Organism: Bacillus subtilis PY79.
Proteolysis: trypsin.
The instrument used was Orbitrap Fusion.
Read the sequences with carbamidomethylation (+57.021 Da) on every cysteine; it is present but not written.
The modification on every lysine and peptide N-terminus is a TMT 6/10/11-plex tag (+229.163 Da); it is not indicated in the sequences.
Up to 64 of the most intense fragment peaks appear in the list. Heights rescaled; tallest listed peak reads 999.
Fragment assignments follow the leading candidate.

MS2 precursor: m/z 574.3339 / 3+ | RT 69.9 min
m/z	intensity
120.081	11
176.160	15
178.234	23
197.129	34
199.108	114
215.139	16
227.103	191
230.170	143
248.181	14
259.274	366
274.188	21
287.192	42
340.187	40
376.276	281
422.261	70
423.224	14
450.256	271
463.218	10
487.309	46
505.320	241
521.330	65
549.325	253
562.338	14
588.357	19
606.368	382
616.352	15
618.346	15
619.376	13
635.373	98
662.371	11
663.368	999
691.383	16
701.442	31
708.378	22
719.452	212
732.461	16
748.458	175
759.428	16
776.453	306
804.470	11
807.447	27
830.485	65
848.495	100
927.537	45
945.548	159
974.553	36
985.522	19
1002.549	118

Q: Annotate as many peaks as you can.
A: 376.276: y1 +K, 505.320: y2 +E, 606.368: y3 +T, 719.452: y4 +L, 848.495: y5 +E, 945.548: y6 +P, 287.192: b1 +G, 450.256: b2 +Y, 549.325: b3 +V, 663.368: b4 +N, 776.453: b5 +L, 1002.549: b7 +PE, 487.309: y2-H2O, 588.357: y3-H2O, 701.442: y4-H2O, 830.485: y5-H2O, 927.537: y6-H2O, 759.428: b5-NH3, 985.522: b7-NH3, 422.261: a2, 521.330: a3, 635.373: a4, 748.458: a5, 974.553: a7, 197.129: int LT-H2O, 199.108: int PE-CO, 215.139: int LT, 227.103: int PE, 340.187: int LPE, 230.170: whole tag

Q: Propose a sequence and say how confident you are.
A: GYVNLPELTEK
ID confidence: 0.99

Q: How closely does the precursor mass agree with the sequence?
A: With a calculated m/z of 574.3344, the error comes to -0.8 ppm.